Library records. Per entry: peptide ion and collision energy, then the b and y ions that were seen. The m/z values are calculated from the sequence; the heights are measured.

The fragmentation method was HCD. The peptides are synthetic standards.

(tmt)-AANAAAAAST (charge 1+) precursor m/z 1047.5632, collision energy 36
207.098, 1% y2
301.207, 40% b1
372.244, 36% b2
486.287, 78% b3
557.324, 86% b4
628.362, 100% b5
699.399, 81% b6
770.436, 49% b7
841.473, 17% b8
928.505, 5% b9

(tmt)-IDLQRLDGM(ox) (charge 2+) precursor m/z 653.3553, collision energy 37
166.053, 10% y1
223.075, 4% y2
343.254, 13% b1
428.266, 19% b5^2
458.281, 49% b2
484.808, 3% b6^2
542.322, 100% b7^2
570.832, 9% b8^2
571.365, 25% b3
699.424, 20% b4
848.429, 7% y7
855.525, 2% b5
963.456, 3% y8
1140.657, 2% b8

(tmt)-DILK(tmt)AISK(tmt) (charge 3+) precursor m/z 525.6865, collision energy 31
345.197, 61% b1
376.276, 20% y1
458.281, 26% b2
463.308, 65% y2
464.815, 78% b4^2
500.334, 71% b5^2
502.847, 42% y5^2
556.876, 100% b6^2
559.389, 46% y6^2
571.365, 24% b3
576.392, 33% y3
600.392, 26% b7^2
615.931, 96% y7^2
647.429, 46% y4

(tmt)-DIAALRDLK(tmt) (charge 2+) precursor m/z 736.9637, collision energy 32
345.197, 11% b1
376.276, 15% y1
458.281, 5% b2
489.360, 25% y2
492.787, 6% b7^2
508.327, 2% y7^2
529.318, 4% b3
564.869, 100% y8^2
600.355, 4% b4
604.387, 5% y3
713.440, 2% b5
760.488, 1% y4
869.541, 3% b6
944.609, 2% y6
984.568, 15% b7
1015.646, 4% y7
1097.652, 3% b8
1128.730, 5% y8

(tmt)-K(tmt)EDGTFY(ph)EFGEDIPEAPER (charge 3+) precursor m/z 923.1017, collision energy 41
175.119, 76% y1
358.739, 13% b2^2
401.214, 33% y3
416.252, 100% b3^2
444.763, 17% b4^2
472.251, 80% y4
495.287, 30% b5^2
568.821, 36% b6^2
587.428, 12% b1
601.294, 17% y5
690.336, 13% b7^2
698.347, 94% y6
811.431, 77% y7
831.498, 29% b3
926.458, 15% y8
978.937, 13% b12^2
1112.522, 23% y10